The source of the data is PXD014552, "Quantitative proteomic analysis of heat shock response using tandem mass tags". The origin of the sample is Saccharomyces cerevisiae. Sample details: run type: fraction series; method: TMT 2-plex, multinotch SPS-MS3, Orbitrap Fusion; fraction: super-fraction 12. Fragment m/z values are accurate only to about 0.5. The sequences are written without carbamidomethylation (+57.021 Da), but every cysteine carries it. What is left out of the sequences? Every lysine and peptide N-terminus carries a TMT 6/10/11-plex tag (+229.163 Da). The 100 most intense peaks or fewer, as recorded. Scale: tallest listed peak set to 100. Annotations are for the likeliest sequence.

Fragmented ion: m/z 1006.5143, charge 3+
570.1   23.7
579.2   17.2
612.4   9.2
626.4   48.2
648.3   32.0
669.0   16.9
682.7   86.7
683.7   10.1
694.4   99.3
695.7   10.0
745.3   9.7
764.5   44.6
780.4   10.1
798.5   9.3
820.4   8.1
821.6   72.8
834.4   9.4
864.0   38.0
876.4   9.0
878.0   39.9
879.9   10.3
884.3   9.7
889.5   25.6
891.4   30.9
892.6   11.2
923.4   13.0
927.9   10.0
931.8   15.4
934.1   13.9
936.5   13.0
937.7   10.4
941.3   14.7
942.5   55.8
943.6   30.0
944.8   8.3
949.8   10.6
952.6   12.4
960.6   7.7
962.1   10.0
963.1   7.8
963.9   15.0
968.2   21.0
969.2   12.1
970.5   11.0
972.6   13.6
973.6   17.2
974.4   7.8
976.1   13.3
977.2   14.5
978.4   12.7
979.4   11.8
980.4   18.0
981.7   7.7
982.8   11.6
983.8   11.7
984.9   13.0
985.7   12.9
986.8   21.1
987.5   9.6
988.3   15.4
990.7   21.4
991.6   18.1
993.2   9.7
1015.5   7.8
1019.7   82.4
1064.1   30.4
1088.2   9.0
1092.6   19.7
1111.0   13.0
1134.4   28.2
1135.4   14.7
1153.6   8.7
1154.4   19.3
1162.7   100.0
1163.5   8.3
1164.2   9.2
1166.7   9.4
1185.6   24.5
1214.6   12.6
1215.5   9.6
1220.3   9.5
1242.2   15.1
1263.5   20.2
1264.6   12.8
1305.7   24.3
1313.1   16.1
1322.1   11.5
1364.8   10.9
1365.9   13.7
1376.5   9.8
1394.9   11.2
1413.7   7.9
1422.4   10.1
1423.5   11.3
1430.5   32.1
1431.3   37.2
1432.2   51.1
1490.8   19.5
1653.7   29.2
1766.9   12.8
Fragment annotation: y5 at 648.3; y7 at 834.4; y8 at 891.4; y10 at 1134.4; y11 at 1263.5; y12 at 1376.5; y13 at 1490.8; y14 at 1653.7; y15 at 1766.9; y15 2+ at 884.3; y18 2+ at 1162.7; y19 2+ at 1220.3; b3 at 579.2; b4 at 694.4; b7 2+ at 626.4; b8 at 1364.8; b8 2+ at 682.7; b9 2+ at 764.5; b10 2+ at 821.6; b11 2+ at 878.0; b12 2+ at 942.5; b14 2+ at 1064.1; b15 2+ at 1092.6; b17 2+ at 1185.6; b18 2+ at 1242.2; b19 2+ at 1322.1; b20 2+ at 1365.9; b21 2+ at 1422.4; y21 2+ or b19-H2O 2+ at 1313.1; y8 M+1 at 892.6; y10 M+1 at 1135.4; y11 M+1 at 1264.6
Top candidate: YGEDSKLIYNLEDQGGELCSLR - 99%
Matched intensity: 48% | Source protein: Histidine--tRNA ligase, mitochondrial (HTS1, P07263) | Protein positions: 106-127 | Measured neutral mass: 3016.521 Da